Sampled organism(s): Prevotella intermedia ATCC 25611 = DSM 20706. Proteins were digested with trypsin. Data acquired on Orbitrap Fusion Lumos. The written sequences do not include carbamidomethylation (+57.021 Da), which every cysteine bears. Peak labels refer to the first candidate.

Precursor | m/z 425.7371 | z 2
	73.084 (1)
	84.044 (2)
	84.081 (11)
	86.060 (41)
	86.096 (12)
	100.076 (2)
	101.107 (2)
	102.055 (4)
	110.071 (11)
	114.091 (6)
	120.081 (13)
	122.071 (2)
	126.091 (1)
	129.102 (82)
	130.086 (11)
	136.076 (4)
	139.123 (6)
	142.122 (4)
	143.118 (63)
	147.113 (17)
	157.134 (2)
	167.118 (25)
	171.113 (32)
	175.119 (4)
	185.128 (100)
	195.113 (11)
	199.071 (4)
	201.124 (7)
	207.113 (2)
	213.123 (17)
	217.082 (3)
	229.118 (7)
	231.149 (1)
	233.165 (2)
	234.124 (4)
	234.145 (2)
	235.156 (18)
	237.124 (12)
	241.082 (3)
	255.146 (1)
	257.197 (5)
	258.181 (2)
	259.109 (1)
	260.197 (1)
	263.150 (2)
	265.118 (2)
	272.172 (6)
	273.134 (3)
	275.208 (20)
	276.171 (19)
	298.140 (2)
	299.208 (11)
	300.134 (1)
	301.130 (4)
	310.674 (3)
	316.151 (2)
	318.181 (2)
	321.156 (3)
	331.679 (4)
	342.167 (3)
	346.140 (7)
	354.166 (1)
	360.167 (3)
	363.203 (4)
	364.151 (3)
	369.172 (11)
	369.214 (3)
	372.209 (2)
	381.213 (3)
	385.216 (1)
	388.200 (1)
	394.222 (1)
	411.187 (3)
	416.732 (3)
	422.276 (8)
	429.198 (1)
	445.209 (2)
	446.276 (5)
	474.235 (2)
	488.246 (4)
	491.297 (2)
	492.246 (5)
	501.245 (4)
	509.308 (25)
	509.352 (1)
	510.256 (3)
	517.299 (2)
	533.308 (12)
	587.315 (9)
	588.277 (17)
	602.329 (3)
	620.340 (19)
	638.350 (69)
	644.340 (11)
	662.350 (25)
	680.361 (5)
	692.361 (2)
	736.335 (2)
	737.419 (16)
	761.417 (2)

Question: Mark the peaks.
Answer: 147.11 (y1 +K), 275.21 (y2 +K), 422.28 (y3 +F), 509.31 (y4 +S), 638.35 (y5 +E), 737.42 (y6 +V), 369.21 (y6++), 213.12 (b2 +(ac)-AV), 342.17 (b3 +E), 429.20 (b4 +S), 129.10 (y1-H2O), 130.09 (y1-NH3), 257.20 (y2-H2O), 258.18 (y2-NH3), 491.30 (y4-H2O), 620.34 (y5-H2O), 310.67 (y5-H2O++), 195.11 (b2-H2O), 411.19 (b4-H2O), 86.06 (a1), 185.13 (a2), 416.73 (precursor-H2O++), 199.07 (int(ES-H2O)), 201.12 (int(VE-CO)), 217.08 (int(ES)), 229.12 (int(VE)), 276.17 (int(FK)), 298.14 (int(VES-H2O)), 316.15 (int(VES)), 346.14 (int(ESF-H2O)), 363.20 (int(SFK)), 364.15 (int(ESF)), 492.25 (int(ESFK)), 84.04 (immonium E-H2O), 84.08 (immonium K-NH3), 101.11 (immonium K), 102.06 (immonium E), 120.08 (immonium F)

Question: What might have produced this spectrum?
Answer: (ac)-AVESFKK - 0.85

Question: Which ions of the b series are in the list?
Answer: b2, b3 and b4.

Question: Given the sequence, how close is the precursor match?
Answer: Expected m/z 425.7371; deviation 0.0 ppm.